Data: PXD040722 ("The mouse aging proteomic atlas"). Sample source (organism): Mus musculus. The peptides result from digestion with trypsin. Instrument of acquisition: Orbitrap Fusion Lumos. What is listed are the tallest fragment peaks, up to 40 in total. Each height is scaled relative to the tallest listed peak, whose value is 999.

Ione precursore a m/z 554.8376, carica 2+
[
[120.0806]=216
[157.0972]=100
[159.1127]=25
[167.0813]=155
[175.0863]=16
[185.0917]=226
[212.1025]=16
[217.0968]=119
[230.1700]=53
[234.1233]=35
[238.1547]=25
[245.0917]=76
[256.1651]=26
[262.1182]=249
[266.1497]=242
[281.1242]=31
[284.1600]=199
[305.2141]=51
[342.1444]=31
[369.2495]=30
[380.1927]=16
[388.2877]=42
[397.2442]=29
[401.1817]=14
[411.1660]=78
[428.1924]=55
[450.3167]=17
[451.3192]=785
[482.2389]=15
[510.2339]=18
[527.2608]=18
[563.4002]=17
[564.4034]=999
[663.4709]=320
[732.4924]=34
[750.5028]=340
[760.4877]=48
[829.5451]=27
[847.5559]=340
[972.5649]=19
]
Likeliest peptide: FNPSVLK[+304.2071] - 99%
Chemical formula: C46[13C]7H86N10[15N]2O13
Theoretical neutral mass: 1107.6613 Da
Measured neutral mass: 1107.661 Da
Ion assignments: 120.08 -> immonium F, 157.10 -> int PS-CO, 167.08 -> int PS-H2O, 185.09 -> int PS, 212.10 -> int NP, 234.12 -> a2, 245.09 -> b2-NH3, 262.12 -> b2, 266.15 -> int PSV-H2O, 284.16 -> int PSV, 305.21 -> tag ion, 342.14 -> b3-NH3, 397.24 -> int PSVL, 428.19 -> b4-H2O, 451.32 -> y1, 527.26 -> b5-H2O, 564.40 -> y2, 663.47 -> y3, 732.49 -> y4-H2O, 750.50 -> y4, 829.55 -> y5-H2O, 847.56 -> y5